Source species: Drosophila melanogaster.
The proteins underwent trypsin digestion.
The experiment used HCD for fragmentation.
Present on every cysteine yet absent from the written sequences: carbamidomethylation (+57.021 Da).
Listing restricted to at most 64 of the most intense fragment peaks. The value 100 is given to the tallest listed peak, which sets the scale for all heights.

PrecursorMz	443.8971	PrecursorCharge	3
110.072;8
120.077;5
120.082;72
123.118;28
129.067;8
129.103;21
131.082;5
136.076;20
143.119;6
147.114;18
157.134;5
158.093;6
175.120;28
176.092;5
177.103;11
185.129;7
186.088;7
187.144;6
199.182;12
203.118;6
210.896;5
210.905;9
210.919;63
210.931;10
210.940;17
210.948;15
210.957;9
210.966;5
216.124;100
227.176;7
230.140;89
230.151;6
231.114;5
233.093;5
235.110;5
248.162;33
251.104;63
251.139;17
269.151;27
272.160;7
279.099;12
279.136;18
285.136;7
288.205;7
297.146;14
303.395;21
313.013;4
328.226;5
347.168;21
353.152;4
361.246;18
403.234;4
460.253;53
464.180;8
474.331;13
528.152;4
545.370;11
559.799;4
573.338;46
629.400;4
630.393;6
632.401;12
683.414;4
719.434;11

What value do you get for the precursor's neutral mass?
(m/z − 1.00728) × 3 = 1328.669 Da.

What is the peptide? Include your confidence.
DYAGGFSSALITK (confidence 99%)

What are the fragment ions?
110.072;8 n/a
120.077;5 n/a
120.082;72 imm F
123.118;28 n/a
129.067;8 n/a
129.103;21 y1-H2O
131.082;5 n/a
136.076;20 imm Y
143.119;6 n/a
147.114;18 y1
157.134;5 n/a
158.093;6 n/a
175.120;28 n/a
176.092;5 n/a
177.103;11 n/a
185.129;7 n/a
186.088;7 internal AGG
187.144;6 n/a
199.182;12 n/a
203.118;6 n/a
210.896;5 n/a
210.905;9 n/a
210.919;63 n/a
210.931;10 n/a
210.940;17 n/a
210.948;15 n/a
210.957;9 n/a
210.966;5 n/a
216.124;100 n/a
227.176;7 n/a
230.140;89 n/a
230.151;6 y2-H2O
231.114;5 n/a
233.093;5 n/a
235.110;5 n/a
248.162;33 y2
251.104;63 a2
251.139;17 n/a
269.151;27 n/a
272.160;7 internal SAL
279.099;12 b2
279.136;18 n/a
285.136;7 n/a
288.205;7 n/a
297.146;14 n/a
303.395;21 n/a
313.013;4 n/a
328.226;5 internal LIT
347.168;21 n/a
353.152;4 n/a
361.246;18 y3
403.234;4 n/a
460.253;53 n/a
464.180;8 b5
474.331;13 y4
528.152;4 n/a
545.370;11 y5
559.799;4 n/a
573.338;46 n/a
629.400;4 n/a
630.393;6 n/a
632.401;12 y6
683.414;4 n/a
719.434;11 y7

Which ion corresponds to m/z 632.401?
m/z 632.401 is due to y6, that is, the last 6 residues (SALITK), charge 1+.

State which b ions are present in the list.
b2 and b5.

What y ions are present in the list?
y1, y2, y3, y4, y5, y6 and y7.

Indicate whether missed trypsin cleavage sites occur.
Count: 0.